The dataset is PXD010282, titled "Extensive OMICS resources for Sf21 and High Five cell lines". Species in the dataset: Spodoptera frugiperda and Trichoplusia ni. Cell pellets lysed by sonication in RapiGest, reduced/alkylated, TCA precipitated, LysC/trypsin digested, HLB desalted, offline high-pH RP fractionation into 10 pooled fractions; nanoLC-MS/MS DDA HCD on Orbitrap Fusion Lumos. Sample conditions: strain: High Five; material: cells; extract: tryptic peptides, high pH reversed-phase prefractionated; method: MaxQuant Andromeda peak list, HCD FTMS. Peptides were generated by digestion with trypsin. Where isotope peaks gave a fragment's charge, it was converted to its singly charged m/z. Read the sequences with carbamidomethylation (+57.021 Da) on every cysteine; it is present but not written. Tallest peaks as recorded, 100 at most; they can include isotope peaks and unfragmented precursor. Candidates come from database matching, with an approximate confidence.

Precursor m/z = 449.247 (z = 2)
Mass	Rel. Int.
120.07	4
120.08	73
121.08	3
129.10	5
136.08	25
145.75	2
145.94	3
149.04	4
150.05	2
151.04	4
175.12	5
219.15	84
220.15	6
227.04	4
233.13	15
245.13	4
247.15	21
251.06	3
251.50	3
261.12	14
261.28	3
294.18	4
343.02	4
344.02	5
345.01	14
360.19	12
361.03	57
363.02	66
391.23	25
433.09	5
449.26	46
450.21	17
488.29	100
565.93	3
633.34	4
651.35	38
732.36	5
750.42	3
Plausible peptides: {"FVYPPFK": "near certain"}
Molecular formula: C48H64N8O9
Calculated monoisotopic mass: 896.4796 Da
Matched intensity: 62%
Bonds covered: 5 of 6
Residues whose order the peaks leave open: F6-K7
Fragment ions:
| m/z | ion |
|---|---|
| 294.18 | y2 |
| 391.23 | y3 |
| 488.29 | y4 |
| 651.35 | y5 |
| 750.42 | y6 |
| 247.15 | b2 |
| 129.10 | y1-18 |
| 219.15 | a2 |
| 233.13 | int YP-28 |
| 245.13 | int PF |
| 261.12 | int YP |
| 360.19 | int VYP |
| 120.08 | imm. F |
| 136.08 | imm. Y |
| 121.08 | imm. F isotope |
| 220.15 | a2 isotope |